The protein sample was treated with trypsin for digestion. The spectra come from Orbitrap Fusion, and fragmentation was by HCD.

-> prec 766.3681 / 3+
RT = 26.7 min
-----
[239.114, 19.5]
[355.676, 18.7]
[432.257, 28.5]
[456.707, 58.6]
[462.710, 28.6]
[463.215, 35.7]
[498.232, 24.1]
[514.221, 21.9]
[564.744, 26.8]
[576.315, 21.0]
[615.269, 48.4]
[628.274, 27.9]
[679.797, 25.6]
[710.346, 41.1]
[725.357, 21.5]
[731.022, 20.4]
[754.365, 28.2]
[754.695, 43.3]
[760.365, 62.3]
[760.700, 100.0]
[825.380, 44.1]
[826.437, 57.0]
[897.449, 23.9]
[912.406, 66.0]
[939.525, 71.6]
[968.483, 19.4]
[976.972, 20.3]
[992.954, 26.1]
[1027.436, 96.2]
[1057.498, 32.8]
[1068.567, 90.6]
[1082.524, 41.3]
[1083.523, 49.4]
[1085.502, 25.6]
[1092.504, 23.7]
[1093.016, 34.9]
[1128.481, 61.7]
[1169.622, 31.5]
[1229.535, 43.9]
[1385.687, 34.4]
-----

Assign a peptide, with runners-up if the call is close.
IAQIRN(+0.98)EIETTDSDYDREK
ID confidence: 0.85
Other contenders: IAQ(+0.98)IRNEIETTDSDYDREK (confidence 0.10)

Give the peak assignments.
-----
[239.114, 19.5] unknown
[355.676, 18.7] y5^2
[432.257, 28.5] y3
[456.707, 58.6] y7^2
[462.710, 28.6] unknown
[463.215, 35.7] unknown
[498.232, 24.1] unknown
[514.221, 21.9] y8^2
[564.744, 26.8] y9^2
[576.315, 21.0] unknown
[615.269, 48.4] y10^2
[628.274, 27.9] unknown
[679.797, 25.6] y11^2
[710.346, 41.1] y5
[725.357, 21.5] unknown
[731.022, 20.4] unknown
[754.365, 28.2] unknown
[754.695, 43.3] unknown
[760.365, 62.3] parent-18^3
[760.700, 100.0] parent-17^3
[825.380, 44.1] y6
[826.437, 57.0] b7
[897.449, 23.9] unknown
[912.406, 66.0] y7
[939.525, 71.6] b8
[968.483, 19.4] unknown
[976.972, 20.3] unknown
[992.954, 26.1] y16^2
[1027.436, 96.2] y8
[1057.498, 32.8] unknown
[1068.567, 90.6] b9
[1082.524, 41.3] unknown
[1083.523, 49.4] unknown
[1085.502, 25.6] unknown
[1092.504, 23.7] y18^2
[1093.016, 34.9] unknown
[1128.481, 61.7] y9
[1169.622, 31.5] b10
[1229.535, 43.9] y10
[1385.687, 34.4] b12
-----

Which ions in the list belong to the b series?
b7, b8, b9, b10 and b12.

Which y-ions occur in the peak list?
y3, y5, y6, y7, y8, y9, y10, y11, y16 and y18.

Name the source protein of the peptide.
Chaperonin GroEL (groL2, A0A0D8FWT3), residues 344 to 362.